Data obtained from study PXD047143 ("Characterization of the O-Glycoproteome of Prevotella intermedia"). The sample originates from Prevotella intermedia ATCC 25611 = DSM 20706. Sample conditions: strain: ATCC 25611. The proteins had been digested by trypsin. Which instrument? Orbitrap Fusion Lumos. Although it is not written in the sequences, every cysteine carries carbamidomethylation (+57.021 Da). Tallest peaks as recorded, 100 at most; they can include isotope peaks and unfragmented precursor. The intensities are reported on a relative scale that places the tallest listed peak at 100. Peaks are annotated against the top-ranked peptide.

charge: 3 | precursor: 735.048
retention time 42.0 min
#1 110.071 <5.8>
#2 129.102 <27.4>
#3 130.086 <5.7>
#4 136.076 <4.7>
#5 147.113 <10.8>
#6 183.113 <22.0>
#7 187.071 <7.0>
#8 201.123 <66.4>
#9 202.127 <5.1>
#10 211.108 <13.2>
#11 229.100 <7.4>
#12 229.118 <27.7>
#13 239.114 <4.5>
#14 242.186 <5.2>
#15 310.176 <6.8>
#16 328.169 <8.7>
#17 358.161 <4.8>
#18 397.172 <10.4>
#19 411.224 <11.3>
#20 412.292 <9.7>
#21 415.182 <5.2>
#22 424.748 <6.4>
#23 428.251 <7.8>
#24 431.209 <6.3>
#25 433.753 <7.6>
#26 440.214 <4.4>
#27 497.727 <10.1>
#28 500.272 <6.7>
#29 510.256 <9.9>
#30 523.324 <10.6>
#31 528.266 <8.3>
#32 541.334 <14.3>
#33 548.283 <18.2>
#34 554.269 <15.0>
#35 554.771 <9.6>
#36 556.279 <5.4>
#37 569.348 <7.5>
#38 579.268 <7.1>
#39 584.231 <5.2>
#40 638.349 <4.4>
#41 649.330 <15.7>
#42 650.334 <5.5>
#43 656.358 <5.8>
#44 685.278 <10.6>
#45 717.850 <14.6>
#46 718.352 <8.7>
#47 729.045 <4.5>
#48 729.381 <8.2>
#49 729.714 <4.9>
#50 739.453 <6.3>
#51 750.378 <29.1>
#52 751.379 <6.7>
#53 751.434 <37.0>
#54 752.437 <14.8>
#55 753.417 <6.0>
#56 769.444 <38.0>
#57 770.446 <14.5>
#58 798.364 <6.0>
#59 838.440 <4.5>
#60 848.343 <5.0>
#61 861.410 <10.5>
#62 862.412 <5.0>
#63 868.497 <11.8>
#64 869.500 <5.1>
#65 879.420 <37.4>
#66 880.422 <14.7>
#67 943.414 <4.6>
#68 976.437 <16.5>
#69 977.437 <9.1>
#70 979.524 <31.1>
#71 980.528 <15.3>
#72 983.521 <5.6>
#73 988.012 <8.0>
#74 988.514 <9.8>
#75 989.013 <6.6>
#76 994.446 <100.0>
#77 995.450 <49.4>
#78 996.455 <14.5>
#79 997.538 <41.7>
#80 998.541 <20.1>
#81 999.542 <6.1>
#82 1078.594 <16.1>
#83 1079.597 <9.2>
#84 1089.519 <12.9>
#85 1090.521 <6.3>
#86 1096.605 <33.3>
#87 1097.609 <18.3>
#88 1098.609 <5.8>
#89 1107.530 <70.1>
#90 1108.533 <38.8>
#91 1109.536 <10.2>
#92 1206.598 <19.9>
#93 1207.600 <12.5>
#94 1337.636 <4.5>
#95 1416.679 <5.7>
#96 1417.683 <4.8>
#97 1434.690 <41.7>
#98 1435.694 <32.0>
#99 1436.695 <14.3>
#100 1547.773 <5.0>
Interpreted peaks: 147.113 = y1, 310.176 = y2, 411.224 = y3, 548.283 = y4, 649.330 = y5, 750.378 = y6, 879.420 = y7, 440.214 = y7++, 994.446 = y8, 497.727 = y8++, 1107.530 = y9, 554.269 = y9++, 1206.598 = y10, 1337.636 = y11, 1434.690 = y12, 717.850 = y12++, 1547.773 = y13, 838.440 = y14++, 988.012 = y17++, 229.118 = b2, 358.161 = b3, 415.182 = b4, 528.266 = b5, 656.358 = b6, 769.444 = b7, 433.753 = b8++, 997.538 = b9, 1096.605 = b10, 129.102 = y1-H2O, 130.086 = y1-NH3, 861.410 = y7-H2O, 431.209 = y7-H2O++, 976.437 = y8-H2O, 1089.519 = y9-H2O, 1416.679 = y12-H2O, 211.108 = b2-H2O, 397.172 = b4-H2O, 510.256 = b5-H2O, 638.349 = b6-H2O, 751.434 = b7-H2O, 424.748 = b8-H2O++, 979.524 = b9-H2O, 1078.594 = b10-H2O, 201.123 = a2, 500.272 = a5, 729.045 = parent-H2O+++, 187.071 = int(EG), 229.100 = int(PM), 239.114 = int(TH), 242.186 = int(LK), 328.169 = int(PMV), 412.292 = int(GLKI), 428.251 = int(EGLK), 556.279 = int(PMVLD), 110.071 = H immonium, 136.076 = Y immonium, 202.127 = a2 isotope, 554.771 = y9++ isotope, 650.334 = y5 isotope, 718.352 = y12++ isotope, 729.381 = parent-H2O+++ isotope, 729.714 = parent-H2O+++ 2nd isotope, 751.379 = y6 isotope, 752.437 = b7-H2O isotope, 770.446 = b7 isotope, 862.412 = y7-H2O isotope, 880.422 = y7 isotope, 977.437 = y8-H2O isotope, 980.528 = b9-H2O isotope, 988.514 = y17++ isotope, 989.013 = y17++ 2nd isotope, 995.450 = y8 isotope, 996.455 = y8 2nd isotope, 998.541 = b9 isotope, 999.542 = b9 2nd isotope, 1079.597 = b10-H2O isotope, 1090.521 = y9-H2O isotope, 1097.609 = b10 isotope, 1098.609 = b10 2nd isotope, 1108.533 = y9 isotope, 1109.536 = y9 2nd isotope, 1207.600 = y10 isotope, 1417.683 = y12-H2O isotope, 1435.694 = y12 isotope, 1436.695 = y12 2nd isotope
Rank 1: EVEGLKIPMVLDETTHTYK
Estimated confidence: 99%
Modifications: none
Chemical formula: C98H159N23O32S
Monoisotopic mass: 2202.1242 Da
Bonds covered: 17 of 18
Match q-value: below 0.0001
Precursor neutral mass: 2202.122 Da